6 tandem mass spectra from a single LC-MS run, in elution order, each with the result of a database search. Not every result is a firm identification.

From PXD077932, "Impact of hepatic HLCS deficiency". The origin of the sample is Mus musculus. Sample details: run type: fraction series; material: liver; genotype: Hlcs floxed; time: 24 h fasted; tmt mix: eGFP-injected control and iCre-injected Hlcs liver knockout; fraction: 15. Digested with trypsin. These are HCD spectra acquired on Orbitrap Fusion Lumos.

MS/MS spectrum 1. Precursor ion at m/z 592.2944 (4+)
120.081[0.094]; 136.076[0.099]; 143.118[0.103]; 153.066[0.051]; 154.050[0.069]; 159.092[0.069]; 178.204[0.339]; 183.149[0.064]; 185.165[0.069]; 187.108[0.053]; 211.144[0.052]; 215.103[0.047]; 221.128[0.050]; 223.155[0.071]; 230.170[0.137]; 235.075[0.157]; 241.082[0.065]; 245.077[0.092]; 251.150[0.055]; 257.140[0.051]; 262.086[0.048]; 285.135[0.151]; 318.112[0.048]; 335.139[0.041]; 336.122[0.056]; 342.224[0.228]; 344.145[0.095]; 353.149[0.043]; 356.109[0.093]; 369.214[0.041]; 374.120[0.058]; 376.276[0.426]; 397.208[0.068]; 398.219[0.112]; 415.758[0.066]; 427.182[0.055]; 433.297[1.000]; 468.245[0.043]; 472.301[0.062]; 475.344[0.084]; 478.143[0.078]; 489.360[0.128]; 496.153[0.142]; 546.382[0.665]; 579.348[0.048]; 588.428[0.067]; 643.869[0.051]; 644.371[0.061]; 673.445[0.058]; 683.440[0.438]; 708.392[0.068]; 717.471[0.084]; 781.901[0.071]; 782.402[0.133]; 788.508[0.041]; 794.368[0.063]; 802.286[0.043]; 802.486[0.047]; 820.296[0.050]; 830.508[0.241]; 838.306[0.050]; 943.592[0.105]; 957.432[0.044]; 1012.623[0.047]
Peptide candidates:
  SM(ox)TC(cam)PSTGLEEDVLFHIGK(tmt) [99%]
Modified residues: oxidation on M2, carbamidomethylation on C4 and a TMT 6/10/11-plex tag on K19
Mass error: -0.5 ppm
Bonds covered: 13 of 18
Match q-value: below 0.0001
Assignments:
120.081[0.094] "imm F"; 136.076[0.099] "?"; 143.118[0.103] "?"; 153.066[0.051] "?"; 154.050[0.069] "?"; 159.092[0.069] "?"; 178.204[0.339] "?"; 183.149[0.064] "?"; 185.165[0.069] "?"; 187.108[0.053] "internal-DV-CO"; 211.144[0.052] "?"; 215.103[0.047] "internal-DV"; 221.128[0.050] "?"; 223.155[0.071] "internal-HI-CO"; 230.170[0.137] "cleaved tag"; 235.075[0.157] "b2"; 241.082[0.065] "?"; 245.077[0.092] "internal-ED"; 251.150[0.055] "internal-HI"; 257.140[0.051] "internal-FH-CO"; 262.086[0.048] "internal-TC(cam)"; 285.135[0.151] "internal-FH"; 318.112[0.048] "b3-H2O"; 335.139[0.041] "?"; 336.122[0.056] "b3"; 342.224[0.228] "y4++"; 344.145[0.095] "internal-EDV"; 353.149[0.043] "?"; 356.109[0.093] "internal-EED-H2O"; 369.214[0.041] "?"; 374.120[0.058] "internal-EED"; 376.276[0.426] "y1"; 397.208[0.068] "?"; 398.219[0.112] "internal-LFH"; 415.758[0.066] "y5++"; 427.182[0.055] "?"; 433.297[1.000] "y2"; 468.245[0.043] "?"; 472.301[0.062] "y6++"; 475.344[0.084] "?"; 478.143[0.078] "b4-H2O"; 489.360[0.128] "?"; 496.153[0.142] "b4"; 546.382[0.665] "y3"; 579.348[0.048] "y8++"; 588.428[0.067] "?"; 643.869[0.051] "y9++"; 644.371[0.061] "y9++ M+1"; 673.445[0.058] "?"; 683.440[0.438] "y4"; 708.392[0.068] "y10++"; 717.471[0.084] "?"; 781.901[0.071] "?"; 782.402[0.133] "?"; 788.508[0.041] "?"; 794.368[0.063] "?"; 802.286[0.043] "?"; 802.486[0.047] "?"; 820.296[0.050] "b8-H2O"; 830.508[0.241] "y5"; 838.306[0.050] "b8"; 943.592[0.105] "y6"; 957.432[0.044] "?"; 1012.623[0.047] "?"

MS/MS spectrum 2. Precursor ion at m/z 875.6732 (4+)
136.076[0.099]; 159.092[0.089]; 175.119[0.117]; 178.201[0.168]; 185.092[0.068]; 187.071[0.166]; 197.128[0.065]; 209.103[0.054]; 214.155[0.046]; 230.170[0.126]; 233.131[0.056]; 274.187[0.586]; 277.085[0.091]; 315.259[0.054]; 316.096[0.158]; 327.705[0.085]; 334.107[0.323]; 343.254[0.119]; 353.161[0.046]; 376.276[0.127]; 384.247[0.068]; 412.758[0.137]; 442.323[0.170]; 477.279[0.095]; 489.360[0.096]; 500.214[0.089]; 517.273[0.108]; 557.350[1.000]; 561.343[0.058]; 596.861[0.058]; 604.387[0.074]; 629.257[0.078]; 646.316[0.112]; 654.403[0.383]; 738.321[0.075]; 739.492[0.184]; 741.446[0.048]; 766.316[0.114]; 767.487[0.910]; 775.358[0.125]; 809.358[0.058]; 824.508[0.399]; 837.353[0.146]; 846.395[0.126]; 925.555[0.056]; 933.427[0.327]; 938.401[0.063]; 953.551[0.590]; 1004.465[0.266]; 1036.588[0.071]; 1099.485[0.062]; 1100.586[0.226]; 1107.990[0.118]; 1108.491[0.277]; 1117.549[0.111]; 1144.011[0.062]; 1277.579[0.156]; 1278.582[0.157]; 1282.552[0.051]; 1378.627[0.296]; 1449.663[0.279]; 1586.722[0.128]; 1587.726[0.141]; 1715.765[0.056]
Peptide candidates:
  (tmt)-LVDPLGEM(ox)LAPSWEEHATC(cam)LASAEEQDVR as its M+1 isotope [99%]
Modified residues: a TMT 6/10/11-plex tag on the N-terminus, oxidation on M8 and carbamidomethylation on C19
Bonds covered: 23 of 28
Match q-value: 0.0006
Assignments:
136.076[0.099] "?"; 159.092[0.089] "imm W"; 175.119[0.117] "y1"; 178.201[0.168] "?"; 185.092[0.068] "internal-PS"; 187.071[0.166] "internal-GE"; 197.128[0.065] "?"; 209.103[0.054] "internal-HA"; 214.155[0.046] "?"; 230.170[0.126] "cleaved tag"; 233.131[0.056] "?"; 274.187[0.586] "y2"; 277.085[0.091] "internal-EM(ox)"; 315.259[0.054] "a1"; 316.096[0.158] "internal-GEM(ox)-H2O"; 327.705[0.085] "?"; 334.107[0.323] "internal-GEM(ox)"; 343.254[0.119] "b1"; 353.161[0.046] "?"; 376.276[0.127] "?"; 384.247[0.068] "?"; 412.758[0.137] "?"; 442.323[0.170] "b2"; 477.279[0.095] "?"; 489.360[0.096] "?"; 500.214[0.089] "internal-PSWE"; 517.273[0.108] "y4"; 557.350[1.000] "b3"; 561.343[0.058] "?"; 596.861[0.058] "?"; 604.387[0.074] "?"; 629.257[0.078] "internal-PSWEE"; 646.316[0.112] "y5"; 654.403[0.383] "b4"; 738.321[0.075] "?"; 739.492[0.184] "a5"; 741.446[0.048] "?"; 766.316[0.114] "internal-PSWEEH"; 767.487[0.910] "b5"; 775.358[0.125] "y6"; 809.358[0.058] "?"; 824.508[0.399] "b6"; 837.353[0.146] "?"; 846.395[0.126] "y7"; 925.555[0.056] "a7"; 933.427[0.327] "y8"; 938.401[0.063] "?"; 953.551[0.590] "b7"; 1004.465[0.266] "y9"; 1036.588[0.071] "b8-CH4SO"; 1099.485[0.062] "y19-NH3++"; 1100.586[0.226] "b8"; 1107.990[0.118] "y19++"; 1108.491[0.277] "y19++ M+1"; 1117.549[0.111] "y10"; 1144.011[0.062] "?"; 1277.579[0.156] "y11"; 1278.582[0.157] "y11 M+1"; 1282.552[0.051] "?"; 1378.627[0.296] "y12"; 1449.663[0.279] "y13"; 1586.722[0.128] "y14"; 1587.726[0.141] "y14 M+1"; 1715.765[0.056] "y15"

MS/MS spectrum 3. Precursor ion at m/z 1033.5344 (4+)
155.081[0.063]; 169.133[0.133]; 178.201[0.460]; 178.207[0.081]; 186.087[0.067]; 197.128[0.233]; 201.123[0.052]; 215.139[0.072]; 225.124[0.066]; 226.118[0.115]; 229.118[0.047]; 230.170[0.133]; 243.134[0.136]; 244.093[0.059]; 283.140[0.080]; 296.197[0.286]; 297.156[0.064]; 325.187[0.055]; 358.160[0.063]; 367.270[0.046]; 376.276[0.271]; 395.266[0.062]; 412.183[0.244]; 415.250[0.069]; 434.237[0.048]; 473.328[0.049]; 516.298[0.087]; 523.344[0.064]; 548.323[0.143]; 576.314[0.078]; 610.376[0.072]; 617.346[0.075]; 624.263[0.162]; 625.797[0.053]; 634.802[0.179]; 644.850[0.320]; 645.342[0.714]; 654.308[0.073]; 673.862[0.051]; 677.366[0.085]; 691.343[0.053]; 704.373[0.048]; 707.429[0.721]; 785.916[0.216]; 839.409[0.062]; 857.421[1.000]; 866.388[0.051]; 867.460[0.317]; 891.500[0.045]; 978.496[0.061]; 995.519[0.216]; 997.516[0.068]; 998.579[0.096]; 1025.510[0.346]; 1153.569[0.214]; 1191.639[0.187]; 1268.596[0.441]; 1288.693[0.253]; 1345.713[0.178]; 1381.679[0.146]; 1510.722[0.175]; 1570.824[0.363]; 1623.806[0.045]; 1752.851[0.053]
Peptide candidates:
  (tmt)-GQTEPDPAQDIELELDGQPVVVPQGPPVQC(cam)PSFK(tmt) as its M+1 isotope [98%]
Modified residues: a TMT 6/10/11-plex tag on the N-terminus, carbamidomethylation on C30 and a TMT 6/10/11-plex tag on K34
Bonds covered: 21 of 33
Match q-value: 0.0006
Assignments:
155.081[0.063] "internal-GP"; 169.133[0.133] "internal-PV-CO"; 178.201[0.460] "?"; 178.207[0.081] "?"; 186.087[0.067] "internal-GQ"; 197.128[0.233] "internal-PV"; 201.123[0.052] "internal-DI-CO"; 215.139[0.072] "internal-IE-CO"; 225.124[0.066] "internal-IE-H2O"; 226.118[0.115] "internal-QP"; 229.118[0.047] "internal-DI"; 230.170[0.133] "cleaved tag"; 243.134[0.136] "internal-IE"; 244.093[0.059] "internal-QD"; 283.140[0.080] "internal-GQP"; 296.197[0.286] "internal-PVV"; 297.156[0.064] "internal-PAQ"; 325.187[0.055] "internal-QPV"; 358.160[0.063] "internal-DIE"; 367.270[0.046] "?"; 376.276[0.271] "y1"; 395.266[0.062] "internal-PVVV"; 412.183[0.244] "internal-DPAQ"; 415.250[0.069] "b2"; 434.237[0.048] "y5++"; 473.328[0.049] "?"; 516.298[0.087] "b3"; 523.344[0.064] "y2"; 548.323[0.143] "?"; 576.314[0.078] "internal-PQGPPV"; 610.376[0.072] "y3"; 617.346[0.075] "a4"; 624.263[0.162] "internal-PDPAQD"; 625.797[0.053] "?"; 634.802[0.179] "?"; 644.850[0.320] "y9++"; 645.342[0.714] "b4"; 654.308[0.073] "internal-PAQDIE"; 673.862[0.051] "?"; 677.366[0.085] "?"; 691.343[0.053] "?"; 704.373[0.048] "?"; 707.429[0.721] "y4"; 785.916[0.216] "y12++"; 839.409[0.062] "b6-H2O"; 857.421[1.000] "b6"; 866.388[0.051] "?"; 867.460[0.317] "y5"; 891.500[0.045] "?"; 978.496[0.061] "y6-NH3"; 995.519[0.216] "y6"; 997.516[0.068] "a8"; 998.579[0.096] "?"; 1025.510[0.346] "b8"; 1153.569[0.214] "b9"; 1191.639[0.187] "y8"; 1268.596[0.441] "b10"; 1288.693[0.253] "y9"; 1345.713[0.178] "y10"; 1381.679[0.146] "b11"; 1510.722[0.175] "b12"; 1570.824[0.363] "y12"; 1623.806[0.045] "b13"; 1752.851[0.053] "b14"

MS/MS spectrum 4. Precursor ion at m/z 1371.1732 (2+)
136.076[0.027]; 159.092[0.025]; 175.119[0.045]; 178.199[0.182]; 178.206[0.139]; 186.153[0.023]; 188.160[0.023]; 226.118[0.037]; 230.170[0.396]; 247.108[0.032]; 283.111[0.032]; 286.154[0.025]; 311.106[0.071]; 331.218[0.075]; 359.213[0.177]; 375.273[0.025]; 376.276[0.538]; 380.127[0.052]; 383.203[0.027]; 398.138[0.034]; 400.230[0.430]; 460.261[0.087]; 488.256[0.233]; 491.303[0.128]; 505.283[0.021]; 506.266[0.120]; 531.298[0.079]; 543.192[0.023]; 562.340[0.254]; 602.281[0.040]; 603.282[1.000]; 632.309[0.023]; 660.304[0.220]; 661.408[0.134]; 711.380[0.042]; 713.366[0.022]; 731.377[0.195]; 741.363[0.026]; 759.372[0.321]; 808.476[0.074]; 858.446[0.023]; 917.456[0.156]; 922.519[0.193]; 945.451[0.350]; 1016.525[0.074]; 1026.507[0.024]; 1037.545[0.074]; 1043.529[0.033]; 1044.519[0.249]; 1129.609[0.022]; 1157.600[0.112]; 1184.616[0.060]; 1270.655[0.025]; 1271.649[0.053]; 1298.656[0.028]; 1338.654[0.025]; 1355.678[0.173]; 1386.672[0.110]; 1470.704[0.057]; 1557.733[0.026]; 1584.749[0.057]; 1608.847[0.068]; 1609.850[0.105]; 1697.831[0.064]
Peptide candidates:
  (tmt)-EEN(deam)GVWVLNDGNFDNFVADK(tmt) [99%]
Modified residues: a TMT 6/10/11-plex tag on the N-terminus, deamidation on N3 and a TMT 6/10/11-plex tag on K20
Mass error: -2.5 ppm
Bonds covered: 19 of 19
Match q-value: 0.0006
Assignments:
136.076[0.027] "?"; 159.092[0.025] "imm W"; 175.119[0.045] "?"; 178.199[0.182] "?"; 178.206[0.139] "?"; 186.153[0.023] "?"; 188.160[0.023] "?"; 226.118[0.037] "?"; 230.170[0.396] "cleaved tag"; 247.108[0.032] "?"; 283.111[0.032] "?"; 286.154[0.025] "internal-VW"; 311.106[0.071] "?"; 331.218[0.075] "a1"; 359.213[0.177] "b1"; 375.273[0.025] "?"; 376.276[0.538] "y1"; 380.127[0.052] "?"; 383.203[0.027] "?"; 398.138[0.034] "?"; 400.230[0.430] "?"; 460.261[0.087] "a2"; 488.256[0.233] "b2"; 491.303[0.128] "y2"; 505.283[0.021] "?"; 506.266[0.120] "?"; 531.298[0.079] "?"; 543.192[0.023] "?"; 562.340[0.254] "y3"; 602.281[0.040] "?"; 603.282[1.000] "b3"; 632.309[0.023] "a4"; 660.304[0.220] "b4"; 661.408[0.134] "y4"; 711.380[0.042] "?"; 713.366[0.022] "?"; 731.377[0.195] "a5"; 741.363[0.026] "b5-H2O"; 759.372[0.321] "b5"; 808.476[0.074] "y5"; 858.446[0.023] "?"; 917.456[0.156] "a6"; 922.519[0.193] "y6"; 945.451[0.350] "b6"; 1016.525[0.074] "a7"; 1026.507[0.024] "b7-H2O"; 1037.545[0.074] "y7"; 1043.529[0.033] "?"; 1044.519[0.249] "b7"; 1129.609[0.022] "a8"; 1157.600[0.112] "b8"; 1184.616[0.060] "y8"; 1270.655[0.025] "?"; 1271.649[0.053] "b9"; 1298.656[0.028] "y9"; 1338.654[0.025] "y10-NH3"; 1355.678[0.173] "y10"; 1386.672[0.110] "b10"; 1470.704[0.057] "y11"; 1557.733[0.026] "b12"; 1584.749[0.057] "y12"; 1608.847[0.068] "?"; 1609.850[0.105] "?"; 1697.831[0.064] "y13"

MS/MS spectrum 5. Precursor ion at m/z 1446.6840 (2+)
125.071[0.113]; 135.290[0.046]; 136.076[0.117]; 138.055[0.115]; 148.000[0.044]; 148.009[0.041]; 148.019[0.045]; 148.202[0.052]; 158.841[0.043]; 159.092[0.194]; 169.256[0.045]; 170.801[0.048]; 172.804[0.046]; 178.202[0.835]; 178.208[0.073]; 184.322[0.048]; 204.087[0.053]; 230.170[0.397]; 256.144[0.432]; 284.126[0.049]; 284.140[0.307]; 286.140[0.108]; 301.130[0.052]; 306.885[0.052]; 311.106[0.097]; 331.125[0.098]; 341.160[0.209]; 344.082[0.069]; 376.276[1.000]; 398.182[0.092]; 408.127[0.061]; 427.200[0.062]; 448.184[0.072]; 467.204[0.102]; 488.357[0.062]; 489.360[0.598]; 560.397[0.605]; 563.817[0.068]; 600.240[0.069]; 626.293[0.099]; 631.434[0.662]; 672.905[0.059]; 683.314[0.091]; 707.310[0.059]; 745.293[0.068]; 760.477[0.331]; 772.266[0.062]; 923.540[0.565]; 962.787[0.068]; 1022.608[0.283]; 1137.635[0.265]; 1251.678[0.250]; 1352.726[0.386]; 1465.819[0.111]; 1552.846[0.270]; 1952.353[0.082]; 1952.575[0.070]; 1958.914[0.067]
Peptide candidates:
  VADPWGGSYMM(ox)ESLTNDVYEAALK(tmt) [50%]
  VADPWGGSYM(ox)MESLTNDVYEAALK(tmt) [45%]
Too few site-determining ions to place the modification firmly.
Assignments for the leading candidate:
125.071[0.113] "?"; 135.290[0.046] "?"; 136.076[0.117] "imm Y"; 138.055[0.115] "?"; 148.000[0.044] "?"; 148.009[0.041] "?"; 148.019[0.045] "?"; 148.202[0.052] "?"; 158.841[0.043] "?"; 159.092[0.194] "imm W"; 169.256[0.045] "?"; 170.801[0.048] "?"; 172.804[0.046] "?"; 178.202[0.835] "?"; 178.208[0.073] "?"; 184.322[0.048] "?"; 204.087[0.053] "?"; 230.170[0.397] "cleaved tag"; 256.144[0.432] "internal-PW-CO"; 284.126[0.049] "internal-ADP"; 284.140[0.307] "internal-PW"; 286.140[0.108] "b3"; 301.130[0.052] "internal-WGG"; 306.885[0.052] "?"; 311.106[0.097] "?"; 331.125[0.098] "internal-TND"; 341.160[0.209] "internal-PWG"; 344.082[0.069] "?"; 376.276[1.000] "y1"; 398.182[0.092] "internal-PWGG"; 408.127[0.061] "internal-MM(ox)E"; 427.200[0.062] "?"; 448.184[0.072] "?"; 467.204[0.102] "?"; 488.357[0.062] "?"; 489.360[0.598] "y2"; 560.397[0.605] "y3"; 563.817[0.068] "?"; 600.240[0.069] "?"; 626.293[0.099] "b6"; 631.434[0.662] "y4"; 672.905[0.059] "?"; 683.314[0.091] "b7"; 707.310[0.059] "?"; 745.293[0.068] "?"; 760.477[0.331] "y5"; 772.266[0.062] "?"; 923.540[0.565] "y6"; 962.787[0.068] "?"; 1022.608[0.283] "y7"; 1137.635[0.265] "y8"; 1251.678[0.250] "y9"; 1352.726[0.386] "y10"; 1465.819[0.111] "y11"; 1552.846[0.270] "y12"; 1952.353[0.082] "?"; 1952.575[0.070] "?"; 1958.914[0.067] "?"

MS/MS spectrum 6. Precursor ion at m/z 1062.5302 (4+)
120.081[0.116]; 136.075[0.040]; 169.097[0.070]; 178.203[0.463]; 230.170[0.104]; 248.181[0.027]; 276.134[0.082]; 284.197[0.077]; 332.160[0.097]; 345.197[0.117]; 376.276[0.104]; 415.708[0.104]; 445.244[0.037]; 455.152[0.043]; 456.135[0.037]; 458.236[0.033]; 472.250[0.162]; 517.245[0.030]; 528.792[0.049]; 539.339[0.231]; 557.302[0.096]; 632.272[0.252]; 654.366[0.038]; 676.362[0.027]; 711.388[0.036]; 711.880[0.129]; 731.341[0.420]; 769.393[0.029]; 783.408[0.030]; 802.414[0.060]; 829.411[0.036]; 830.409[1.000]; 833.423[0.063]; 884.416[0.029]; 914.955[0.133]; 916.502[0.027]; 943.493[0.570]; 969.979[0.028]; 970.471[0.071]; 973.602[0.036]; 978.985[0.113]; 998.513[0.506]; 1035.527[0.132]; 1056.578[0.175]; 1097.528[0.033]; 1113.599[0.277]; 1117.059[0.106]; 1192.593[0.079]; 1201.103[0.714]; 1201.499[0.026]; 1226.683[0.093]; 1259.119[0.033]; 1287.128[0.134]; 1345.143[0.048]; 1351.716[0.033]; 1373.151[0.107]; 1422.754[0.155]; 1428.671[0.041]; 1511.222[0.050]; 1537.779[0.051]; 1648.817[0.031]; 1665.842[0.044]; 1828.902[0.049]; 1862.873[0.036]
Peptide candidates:
  (tmt)-DGDDVVIIGLFQGDGDPAYLQYQDAANNLREDYK(tmt) as its M+1 isotope [98%]
Modified residues: a TMT 6/10/11-plex tag on the N-terminus and a TMT 6/10/11-plex tag on K34
Bonds covered: 24 of 33
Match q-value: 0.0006
Assignments:
120.081[0.116] "imm F"; 136.075[0.040] "imm Y"; 169.097[0.070] "internal-PA"; 178.203[0.463] "?"; 230.170[0.104] "cleaved tag"; 248.181[0.027] "?"; 276.134[0.082] "internal-FQ"; 284.197[0.077] "internal-IIG"; 332.160[0.097] "internal-PAY"; 345.197[0.117] "b1"; 376.276[0.104] "y1"; 415.708[0.104] "?"; 445.244[0.037] "internal-PAYL"; 455.152[0.043] "?"; 456.135[0.037] "?"; 458.236[0.033] "?"; 472.250[0.162] "?"; 517.245[0.030] "b3"; 528.792[0.049] "?"; 539.339[0.231] "y2"; 557.302[0.096] "?"; 632.272[0.252] "b4"; 654.366[0.038] "y3"; 676.362[0.027] "y9++"; 711.388[0.036] "?"; 711.880[0.129] "y10++"; 731.341[0.420] "b5"; 769.393[0.029] "y11++"; 783.408[0.030] "y4"; 802.414[0.060] "a6"; 829.411[0.036] "?"; 830.409[1.000] "b6"; 833.423[0.063] "y12++"; 884.416[0.029] "?"; 914.955[0.133] "y13++"; 916.502[0.027] "?"; 943.493[0.570] "b7"; 969.979[0.028] "y14-H2O++"; 970.471[0.071] "y14-NH3++"; 973.602[0.036] "?"; 978.985[0.113] "y14++"; 998.513[0.506] "?"; 1035.527[0.132] "y15++"; 1056.578[0.175] "b8"; 1097.528[0.033] "?"; 1113.599[0.277] "b9"; 1117.059[0.106] "y16++"; 1192.593[0.079] "y18-NH3++"; 1201.103[0.714] "y18++"; 1201.499[0.026] "?"; 1226.683[0.093] "b10"; 1259.119[0.033] "?"; 1287.128[0.134] "y20++"; 1345.143[0.048] "?"; 1351.716[0.033] "y9"; 1373.151[0.107] "y22++"; 1422.754[0.155] "y10"; 1428.671[0.041] "y23-NH3++"; 1511.222[0.050] "?"; 1537.779[0.051] "y11"; 1648.817[0.031] "y12-NH3"; 1665.842[0.044] "y12"; 1828.902[0.049] "y13"; 1862.873[0.036] "?"